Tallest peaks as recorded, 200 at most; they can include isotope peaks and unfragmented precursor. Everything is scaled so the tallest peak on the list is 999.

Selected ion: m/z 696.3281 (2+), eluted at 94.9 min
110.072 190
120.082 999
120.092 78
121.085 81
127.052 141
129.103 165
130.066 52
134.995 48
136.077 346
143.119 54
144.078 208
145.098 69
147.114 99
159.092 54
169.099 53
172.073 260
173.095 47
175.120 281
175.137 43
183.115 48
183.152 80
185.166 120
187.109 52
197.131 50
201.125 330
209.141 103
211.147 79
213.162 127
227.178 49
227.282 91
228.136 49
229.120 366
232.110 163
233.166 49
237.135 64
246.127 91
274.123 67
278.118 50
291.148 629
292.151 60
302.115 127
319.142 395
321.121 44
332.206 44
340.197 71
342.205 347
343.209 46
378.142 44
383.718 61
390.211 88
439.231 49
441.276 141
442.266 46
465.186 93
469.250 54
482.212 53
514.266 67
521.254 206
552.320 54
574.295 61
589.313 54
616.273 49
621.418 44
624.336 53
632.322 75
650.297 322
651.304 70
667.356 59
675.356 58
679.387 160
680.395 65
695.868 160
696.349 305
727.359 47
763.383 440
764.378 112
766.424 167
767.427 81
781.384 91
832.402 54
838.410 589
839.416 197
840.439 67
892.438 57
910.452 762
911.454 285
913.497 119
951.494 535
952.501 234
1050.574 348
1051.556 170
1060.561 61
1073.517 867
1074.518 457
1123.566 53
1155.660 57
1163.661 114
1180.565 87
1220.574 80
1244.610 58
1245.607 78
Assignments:
  175.120 y1 +R
  390.211 y3 +NT
  521.254 y4 +M
  650.297 y5 +E
  763.383 y6 +L
  910.452 y7 +F
  1073.517 y8 +Y
  172.073 b1 +(cam)-N
  319.142 b2 +F
  892.438 y7-H2O
  302.115 b2-NH3
  144.078 a1
  291.148 a2
  120.082 imm. F
  136.077 imm. Y
  121.085 imm. F iso1
  292.151 a2 iso1
  651.304 y5 iso1
  911.454 y7 iso1
  1074.518 y8 iso1
Rank 1: (cam)-NFYFLEMNTR
Chance of being right: 0.85
Also possible: something unlisted (0.15)
Modifications: carbamidomethylation on the N-terminus
Molecular formula: C63H90N16O18S
Error: +5.5 ppm
Share of listed intensity explained: 44%
Protein: Propionyl-CoA carboxylase alpha chain, mitochondrial (PCCA, P05165)
Residues: 344-353
Taxon: Homo sapiens
Observed mass: 1390.642 Da

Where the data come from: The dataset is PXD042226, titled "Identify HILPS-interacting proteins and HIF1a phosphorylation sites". Organism of origin: Homo sapiens. Biotinylated RNA pull-downs run on SDS-PAGE, whole-lane gel slices excised; kinase reactions (PLK1, GST-HIF1a, cold ATP, 30°C 1 h) run on SDS-PAGE, GST-HIF1a bands excised; in-gel digestion, LC-MS/MS on Q Exactive. Conditions of this sample: material: RNA pull-down eluate; treatment: bait: biotinylated sense HILPS RNA. Enzyme: trypsin. MS instrument: Q Exactive | fragmentation: HCD.